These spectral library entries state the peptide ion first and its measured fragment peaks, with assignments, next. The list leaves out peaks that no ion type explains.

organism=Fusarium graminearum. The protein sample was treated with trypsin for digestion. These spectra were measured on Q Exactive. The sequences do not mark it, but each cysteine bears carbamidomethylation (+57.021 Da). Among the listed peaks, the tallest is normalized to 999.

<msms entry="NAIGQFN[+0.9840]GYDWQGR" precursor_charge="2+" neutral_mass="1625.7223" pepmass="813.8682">
<m_z>136.076 158.093 169.061 171.114 175.119 186.088 193.098 221.093 232.141 271.177 281.161 282.145 299.172 356.195 360.201 546.280 661.306 824.367 881.393 996.418 1143.488 1254.522 1271.550 1311.542 1328.568 1441.666</m_z>
<rel>48 481 58 50 74 731 60 50 150 53 42 142 539 47 84 512 222 67 704 390 521 70 104 112 999 92</rel>
<label>"immonium Y" "a2" "b2-NH3" "internal IG" "y1" "b2" "internal GY-CO" "internal GY" "y2" "a3" "b3-H2O" "b3-NH3" "b3" "b4" "y3" "y4" "y5" "y6" "y7" "y8" "y9" "y10-NH3" "y10" "y11-NH3" "y11" "y12"</label>
</msms>
Reliability: 99%